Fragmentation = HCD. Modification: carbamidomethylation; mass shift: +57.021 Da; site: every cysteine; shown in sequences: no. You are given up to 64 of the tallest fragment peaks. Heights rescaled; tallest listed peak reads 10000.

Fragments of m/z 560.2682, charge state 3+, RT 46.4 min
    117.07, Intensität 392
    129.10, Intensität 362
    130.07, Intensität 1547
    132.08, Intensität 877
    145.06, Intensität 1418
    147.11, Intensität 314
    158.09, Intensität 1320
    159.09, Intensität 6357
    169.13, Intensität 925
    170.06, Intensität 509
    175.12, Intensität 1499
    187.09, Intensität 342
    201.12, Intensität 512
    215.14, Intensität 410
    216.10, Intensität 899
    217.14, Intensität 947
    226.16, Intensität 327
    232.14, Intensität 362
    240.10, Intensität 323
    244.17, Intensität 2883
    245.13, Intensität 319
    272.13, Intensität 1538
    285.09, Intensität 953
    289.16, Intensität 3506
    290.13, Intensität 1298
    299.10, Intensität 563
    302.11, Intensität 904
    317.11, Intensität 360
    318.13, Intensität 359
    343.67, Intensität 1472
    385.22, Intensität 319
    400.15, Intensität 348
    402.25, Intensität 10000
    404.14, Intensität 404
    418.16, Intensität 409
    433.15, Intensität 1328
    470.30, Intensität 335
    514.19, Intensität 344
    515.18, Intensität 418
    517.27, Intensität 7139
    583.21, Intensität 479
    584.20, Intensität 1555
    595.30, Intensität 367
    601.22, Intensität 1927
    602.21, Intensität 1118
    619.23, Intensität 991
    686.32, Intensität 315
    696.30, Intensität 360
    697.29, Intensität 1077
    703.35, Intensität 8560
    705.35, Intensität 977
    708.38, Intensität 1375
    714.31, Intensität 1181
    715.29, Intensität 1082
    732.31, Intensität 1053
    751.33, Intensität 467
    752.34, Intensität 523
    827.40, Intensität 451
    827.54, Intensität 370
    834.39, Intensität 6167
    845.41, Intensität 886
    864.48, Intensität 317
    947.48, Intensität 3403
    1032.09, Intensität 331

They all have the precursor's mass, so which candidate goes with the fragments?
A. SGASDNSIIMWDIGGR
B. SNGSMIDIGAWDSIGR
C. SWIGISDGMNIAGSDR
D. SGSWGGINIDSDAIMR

SGASDNSIIMWDIGGR (A).

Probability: 0.99
Peak identities: 117.07 a2; 145.06 b2; 158.09 y1-17; 159.09 imm W; 175.12 y1; 201.12 int SI; 216.10 b3; 217.14 int IM-28; 232.14 y2; 245.13 int IM; 272.13 y3-17; 289.16 y3; 290.13 int MW-28; 299.10 int SDN-18; 302.11 int WD; 317.11 int SDN; 318.13 int MW; 343.67 y6-17(2+); 385.22 y4-17; 400.15 b5-18; 402.25 y4; 404.14 int SDNS; 418.16 b5; 433.15 int MWD; 514.19 b6-18; 515.18 b6-17; 517.27 y5; 601.22 b7-18; 619.23 b7; 686.32 y6-17; 703.35 y6; 714.31 b8-18; 715.29 b8-17; 732.31 b8; 827.40 b9-18; 834.39 y7; 845.41 b9; 947.48 y8